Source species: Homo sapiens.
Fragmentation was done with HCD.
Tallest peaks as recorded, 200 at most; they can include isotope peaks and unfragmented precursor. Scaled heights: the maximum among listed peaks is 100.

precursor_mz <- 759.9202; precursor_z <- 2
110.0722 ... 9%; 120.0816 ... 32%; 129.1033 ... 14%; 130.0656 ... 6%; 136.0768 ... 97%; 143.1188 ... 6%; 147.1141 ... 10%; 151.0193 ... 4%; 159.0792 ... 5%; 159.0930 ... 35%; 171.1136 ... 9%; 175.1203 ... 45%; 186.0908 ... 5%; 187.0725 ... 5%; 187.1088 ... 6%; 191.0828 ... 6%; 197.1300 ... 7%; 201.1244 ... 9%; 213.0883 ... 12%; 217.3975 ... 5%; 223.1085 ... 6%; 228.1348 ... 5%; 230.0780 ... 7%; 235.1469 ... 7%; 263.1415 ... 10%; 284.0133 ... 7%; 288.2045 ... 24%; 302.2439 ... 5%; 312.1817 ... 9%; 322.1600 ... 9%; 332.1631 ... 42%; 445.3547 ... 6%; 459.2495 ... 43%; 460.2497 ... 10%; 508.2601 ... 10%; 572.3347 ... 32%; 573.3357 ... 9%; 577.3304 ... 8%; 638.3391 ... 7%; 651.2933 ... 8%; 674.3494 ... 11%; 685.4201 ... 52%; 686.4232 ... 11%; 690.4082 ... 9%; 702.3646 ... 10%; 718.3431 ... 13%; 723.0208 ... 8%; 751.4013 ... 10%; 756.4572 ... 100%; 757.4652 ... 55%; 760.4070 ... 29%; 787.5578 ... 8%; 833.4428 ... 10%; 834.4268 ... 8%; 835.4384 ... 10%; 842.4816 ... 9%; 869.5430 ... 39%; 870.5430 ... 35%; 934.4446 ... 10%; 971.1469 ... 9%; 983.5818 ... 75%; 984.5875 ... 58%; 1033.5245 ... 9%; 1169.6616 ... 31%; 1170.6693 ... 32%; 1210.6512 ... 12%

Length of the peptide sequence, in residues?
Length: 12 residues.

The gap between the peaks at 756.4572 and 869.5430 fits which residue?
The difference is 113.0858, which corresponds to leucine or isoleucine (L/I), residue mass 113.0841.

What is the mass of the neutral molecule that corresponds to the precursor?
Computed: 1517.826 Da. Method: (m/z − 1.00728) × 2.

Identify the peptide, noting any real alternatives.
VSYWNLALIFHR
ID confidence: near certain

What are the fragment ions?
{"175.1203": "y1", "312.1817": "y2", "459.2495": "y3", "572.3347": "y4", "685.4201": "y5", "756.4572": "y6", "869.5430": "y7", "983.5818": "y8", "1169.6616": "y9", "187.1088": "b2", "834.4268": "b7", "332.1631": "b3-H2O", "751.4013": "precursor-NH3^2", "228.1348": "internal NL", "110.0722": "imm H", "120.0816": "imm F", "136.0768": "imm Y", "159.0930": "imm W", "460.2497": "y3+i", "573.3357": "y4+i", "686.4232": "y5+i", "757.4652": "y6+i", "870.5430": "y7+i", "984.5875": "y8+i", "1170.6693": "y9+i"}

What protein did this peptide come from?
RANBP2-like and GRIP domain-containing protein 1 (RGPD1, P0DJD0), residues 669 to 680; the same sequence is also encoded elsewhere (other genes: 6).